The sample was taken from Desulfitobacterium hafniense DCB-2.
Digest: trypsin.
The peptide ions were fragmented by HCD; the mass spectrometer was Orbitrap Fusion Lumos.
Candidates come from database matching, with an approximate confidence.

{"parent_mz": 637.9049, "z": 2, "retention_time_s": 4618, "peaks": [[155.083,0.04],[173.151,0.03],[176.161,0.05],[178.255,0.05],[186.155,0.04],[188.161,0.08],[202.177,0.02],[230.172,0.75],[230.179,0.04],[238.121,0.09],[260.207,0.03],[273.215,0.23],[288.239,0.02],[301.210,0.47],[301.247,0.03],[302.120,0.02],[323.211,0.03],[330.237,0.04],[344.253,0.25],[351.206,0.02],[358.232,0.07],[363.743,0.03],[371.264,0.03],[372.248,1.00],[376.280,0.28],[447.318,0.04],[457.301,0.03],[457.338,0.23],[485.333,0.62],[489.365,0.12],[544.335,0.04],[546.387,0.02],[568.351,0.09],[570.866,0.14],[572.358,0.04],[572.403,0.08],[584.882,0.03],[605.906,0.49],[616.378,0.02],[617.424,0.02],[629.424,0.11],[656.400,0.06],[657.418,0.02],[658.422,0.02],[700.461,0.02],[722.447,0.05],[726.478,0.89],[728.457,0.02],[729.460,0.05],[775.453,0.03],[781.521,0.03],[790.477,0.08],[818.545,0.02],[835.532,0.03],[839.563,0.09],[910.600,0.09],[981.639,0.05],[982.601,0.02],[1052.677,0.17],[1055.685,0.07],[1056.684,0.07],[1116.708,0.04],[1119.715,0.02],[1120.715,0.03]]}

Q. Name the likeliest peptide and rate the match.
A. (tmt)-AALPGM(ox)LK(tmt), very high, 98%

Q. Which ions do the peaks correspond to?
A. 155.083 is internal PG, 230.172 is tag ion, 273.215 is a1, 301.210 is b1, 302.120 is internal PGM(ox), 344.253 is a2, 372.248 is b2, 376.280 is y1, 457.338 is a3, 485.333 is b3, 489.365 is y2, 572.403 is y3-CH4SO, 605.906 is parent-CH4SO²⁺, 629.424 is y4-CH4SO, 722.447 is b6-CH4SO, 726.478 is y5-CH4SO, 790.477 is y5, 835.532 is b7-CH4SO, 839.563 is y6-CH4SO, 910.600 is y7-CH4SO

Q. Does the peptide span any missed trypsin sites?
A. No site was missed.